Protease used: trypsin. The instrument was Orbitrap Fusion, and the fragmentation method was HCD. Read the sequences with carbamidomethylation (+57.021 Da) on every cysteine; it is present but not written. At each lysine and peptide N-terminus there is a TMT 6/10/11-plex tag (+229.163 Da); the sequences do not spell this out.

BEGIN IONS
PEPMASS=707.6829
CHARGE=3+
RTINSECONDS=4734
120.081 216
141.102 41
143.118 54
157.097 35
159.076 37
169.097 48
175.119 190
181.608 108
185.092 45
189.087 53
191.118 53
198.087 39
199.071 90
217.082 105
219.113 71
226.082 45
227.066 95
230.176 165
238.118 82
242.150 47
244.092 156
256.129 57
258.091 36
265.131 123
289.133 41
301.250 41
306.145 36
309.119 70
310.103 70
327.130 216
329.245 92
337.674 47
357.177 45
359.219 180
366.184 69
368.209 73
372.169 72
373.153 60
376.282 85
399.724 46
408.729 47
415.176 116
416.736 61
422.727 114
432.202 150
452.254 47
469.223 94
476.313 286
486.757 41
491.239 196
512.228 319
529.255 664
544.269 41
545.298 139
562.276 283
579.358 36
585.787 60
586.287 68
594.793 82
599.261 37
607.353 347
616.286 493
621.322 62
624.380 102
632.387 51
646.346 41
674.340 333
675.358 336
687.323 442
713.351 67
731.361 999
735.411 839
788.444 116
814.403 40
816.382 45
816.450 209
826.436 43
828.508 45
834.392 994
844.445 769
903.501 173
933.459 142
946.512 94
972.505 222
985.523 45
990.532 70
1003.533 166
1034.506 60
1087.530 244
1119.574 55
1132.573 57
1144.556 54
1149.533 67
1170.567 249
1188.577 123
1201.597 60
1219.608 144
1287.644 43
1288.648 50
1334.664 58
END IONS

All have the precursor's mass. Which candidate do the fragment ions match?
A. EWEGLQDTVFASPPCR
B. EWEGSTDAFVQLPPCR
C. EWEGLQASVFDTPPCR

(A)

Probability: 99%
Fragment annotation: y1 = 175.119, y3 = 432.202, y4 = 529.255, y4²⁺ = 265.131, y5 = 616.286, y6 = 687.323, y7 = 834.392, y8 = 933.459, y9 = 1034.506, y10 = 1149.533, b3 = 674.340, b4 = 731.361, b5 = 844.445, b6 = 972.505, b7 = 1087.530, b8 = 1188.577, b9 = 1287.644, y3-NH3 = 415.176, y4-NH3 = 512.228, y5-NH3 = 599.261, y7-H2O = 816.382, b4-H2O = 713.351, b5-H2O = 826.436, b8-H2O = 1170.567, a3 = 646.346, a5 = 816.450, int. SP-CO = 157.097, int. AS = 159.076, int. SP = 185.092, int. DT-CO = 189.087, int. FA-CO = 191.118, int. DT-H2O = 199.071, int. DT = 217.082, int. FA = 219.113, int. ASP-H2O = 238.118, int. LQ = 242.150, int. QD = 244.092, int. ASP = 256.129, int. PC = 258.091, int. FAS = 306.145, int. LQD = 357.177, int. WEG = 373.153, imm F = 120.081, b9 13C = 1288.648
Probable co-eluting peptide: VFMQPASEGTGIIAGGAMR (3+), giving y5 = 491.239, y6 = 562.276, y7 = 675.358, y8 = 788.444, b6 = 903.501, y10 = 946.512, b7 = 990.532, y11 = 1003.533, b8 = 1119.574, y12 = 1132.573, y13 = 1219.608, b11 = 1334.664